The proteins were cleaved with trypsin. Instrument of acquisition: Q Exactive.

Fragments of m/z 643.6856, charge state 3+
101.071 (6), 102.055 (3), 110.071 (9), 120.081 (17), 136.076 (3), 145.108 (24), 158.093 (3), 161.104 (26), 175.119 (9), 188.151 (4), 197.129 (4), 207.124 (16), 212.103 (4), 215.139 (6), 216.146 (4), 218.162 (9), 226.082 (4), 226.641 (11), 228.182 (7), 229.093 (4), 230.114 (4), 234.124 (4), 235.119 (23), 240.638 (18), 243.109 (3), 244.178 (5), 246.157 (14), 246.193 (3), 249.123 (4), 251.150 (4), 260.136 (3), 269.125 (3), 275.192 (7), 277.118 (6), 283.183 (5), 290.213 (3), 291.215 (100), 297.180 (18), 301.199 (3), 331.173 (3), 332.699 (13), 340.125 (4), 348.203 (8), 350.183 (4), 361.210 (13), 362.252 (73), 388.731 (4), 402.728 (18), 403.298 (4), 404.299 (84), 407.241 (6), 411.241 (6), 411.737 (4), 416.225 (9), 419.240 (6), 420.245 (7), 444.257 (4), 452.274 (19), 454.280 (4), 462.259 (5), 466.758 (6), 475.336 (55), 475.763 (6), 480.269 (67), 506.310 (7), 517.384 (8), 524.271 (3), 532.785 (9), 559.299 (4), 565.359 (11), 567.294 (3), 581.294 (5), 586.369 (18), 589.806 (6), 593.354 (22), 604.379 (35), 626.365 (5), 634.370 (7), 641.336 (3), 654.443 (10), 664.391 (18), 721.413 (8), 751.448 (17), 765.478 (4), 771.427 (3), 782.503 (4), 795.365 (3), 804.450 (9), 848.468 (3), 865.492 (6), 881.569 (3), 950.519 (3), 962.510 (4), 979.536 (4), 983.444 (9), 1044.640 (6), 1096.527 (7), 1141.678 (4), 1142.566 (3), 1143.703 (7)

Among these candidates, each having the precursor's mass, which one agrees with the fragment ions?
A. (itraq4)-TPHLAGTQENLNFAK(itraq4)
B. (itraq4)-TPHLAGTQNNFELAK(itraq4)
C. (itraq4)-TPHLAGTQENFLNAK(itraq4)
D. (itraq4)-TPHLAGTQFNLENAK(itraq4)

Choose B, (itraq4)-TPHLAGTQNNFELAK(itraq4). Match counts for b and y ions: 15 for A, 21 for B, 15 for C and 15 for D.

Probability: 0.99
Fragment annotation:
101.071	Q immonium
102.055	E immonium
110.071	H immonium
120.081	F immonium
145.108	intact tag
207.124	int(PH-CO)
212.103	int(TQ-H2O)
218.162	a1
229.093	int(NN)
230.114	int(TQ)
235.119	int(PH)
240.638	b3 2+
243.109	int(QN)
246.157	b1
249.123	int(FE-CO)
251.150	int(HL)
277.118	int(FE)
291.215	y1
297.180	b4 2+
332.699	b5 2+
348.203	int(PHL)
361.210	b6 2+
362.252	y2
402.728	b7-H2O 2+
411.737	b7 2+
419.240	int(PHLA)
452.274	a3
462.259	b3-H2O
466.758	b8-H2O 2+
475.336	y3
475.763	b8 2+
480.269	b3
524.271	b9-NH3 2+
532.785	b9 2+
565.359	a4
581.294	b10-NH3 2+
586.369	y4-H2O
589.806	b10 2+
593.354	b4
604.379	y4
664.391	b5
721.413	b6
751.448	y5
804.450	b7-H2O
848.468	y6-NH3
865.492	y6
950.519	b8
962.510	y7-NH3
979.536	y7